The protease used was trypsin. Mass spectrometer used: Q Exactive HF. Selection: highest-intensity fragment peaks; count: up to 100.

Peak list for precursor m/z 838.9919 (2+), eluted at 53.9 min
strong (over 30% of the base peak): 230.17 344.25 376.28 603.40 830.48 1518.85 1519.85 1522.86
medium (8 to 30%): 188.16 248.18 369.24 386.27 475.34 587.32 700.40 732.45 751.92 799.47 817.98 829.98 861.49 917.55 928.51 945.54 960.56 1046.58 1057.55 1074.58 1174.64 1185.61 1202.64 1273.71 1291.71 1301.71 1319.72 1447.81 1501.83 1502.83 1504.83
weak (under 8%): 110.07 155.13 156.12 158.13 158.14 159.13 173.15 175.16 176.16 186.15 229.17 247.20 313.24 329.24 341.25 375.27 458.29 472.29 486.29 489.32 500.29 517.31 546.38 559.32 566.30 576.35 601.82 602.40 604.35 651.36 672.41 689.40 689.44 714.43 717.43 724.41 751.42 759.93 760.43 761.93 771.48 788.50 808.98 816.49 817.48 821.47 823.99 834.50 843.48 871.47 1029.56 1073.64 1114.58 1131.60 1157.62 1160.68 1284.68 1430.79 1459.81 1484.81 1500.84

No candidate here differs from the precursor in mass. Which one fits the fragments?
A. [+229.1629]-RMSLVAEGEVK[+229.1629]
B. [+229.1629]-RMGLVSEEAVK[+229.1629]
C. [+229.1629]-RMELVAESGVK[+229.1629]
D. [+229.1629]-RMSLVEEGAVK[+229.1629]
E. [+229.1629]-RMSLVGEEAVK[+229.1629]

[+229.1629]-RMSLVEEGAVK[+229.1629], choice D.

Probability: 99%
Peak annotations:
230.17: whole tag
376.28: y1
386.27: b1
475.34: y2
489.32: a2
500.29: b2-NH3
517.31: b2
546.38: y3
566.30: b8 2+
576.35: a3
587.32: b3-NH3
601.82: b9 2+
603.40: y4
604.35: b3
651.36: b10 2+
700.40: b4-NH3
714.43: y5-H2O
717.43: b4
732.45: y5
788.50: a5
799.47: b5-NH3
816.49: b5
829.98: prec-H2O 2+
830.48: prec-NH3 2+
843.48: y6-H2O
861.49: y6
917.55: a6
928.51: b6-NH3
945.54: b6
960.56: y7
1046.58: a7
1057.55: b7-NH3
1073.64: y8
1074.58: b7
1114.58: b8-NH3
1131.60: b8
1160.68: y9
1174.64: a9
1185.61: b9-NH3
1202.64: b9
1273.71: y10-H2O
1284.68: b10-NH3
1291.71: y10
1301.71: b10